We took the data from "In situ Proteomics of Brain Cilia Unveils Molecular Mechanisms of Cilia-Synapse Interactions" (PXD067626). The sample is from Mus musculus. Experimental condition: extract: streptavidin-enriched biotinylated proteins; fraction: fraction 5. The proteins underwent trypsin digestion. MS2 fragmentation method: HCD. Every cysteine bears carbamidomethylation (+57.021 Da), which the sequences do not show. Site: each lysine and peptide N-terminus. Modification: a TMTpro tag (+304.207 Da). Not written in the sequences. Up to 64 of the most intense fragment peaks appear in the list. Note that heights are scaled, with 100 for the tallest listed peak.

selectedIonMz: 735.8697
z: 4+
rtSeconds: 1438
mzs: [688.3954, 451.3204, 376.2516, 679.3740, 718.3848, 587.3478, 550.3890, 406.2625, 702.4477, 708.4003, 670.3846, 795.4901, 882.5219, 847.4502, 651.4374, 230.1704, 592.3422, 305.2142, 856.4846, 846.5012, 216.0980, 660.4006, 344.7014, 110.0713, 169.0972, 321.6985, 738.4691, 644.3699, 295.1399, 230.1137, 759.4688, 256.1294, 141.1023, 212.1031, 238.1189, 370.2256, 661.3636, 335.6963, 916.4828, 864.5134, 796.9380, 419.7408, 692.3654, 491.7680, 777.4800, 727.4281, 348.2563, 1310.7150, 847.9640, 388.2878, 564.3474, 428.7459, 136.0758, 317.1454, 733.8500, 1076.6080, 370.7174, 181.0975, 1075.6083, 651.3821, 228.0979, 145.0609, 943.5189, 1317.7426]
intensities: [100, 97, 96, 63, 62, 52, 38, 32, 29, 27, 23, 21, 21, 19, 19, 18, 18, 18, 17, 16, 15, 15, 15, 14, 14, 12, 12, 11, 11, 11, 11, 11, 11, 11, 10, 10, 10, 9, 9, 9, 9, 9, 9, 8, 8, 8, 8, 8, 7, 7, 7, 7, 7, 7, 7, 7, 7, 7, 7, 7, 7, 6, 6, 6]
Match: unidentified
Measured neutral mass: 2939.450 Da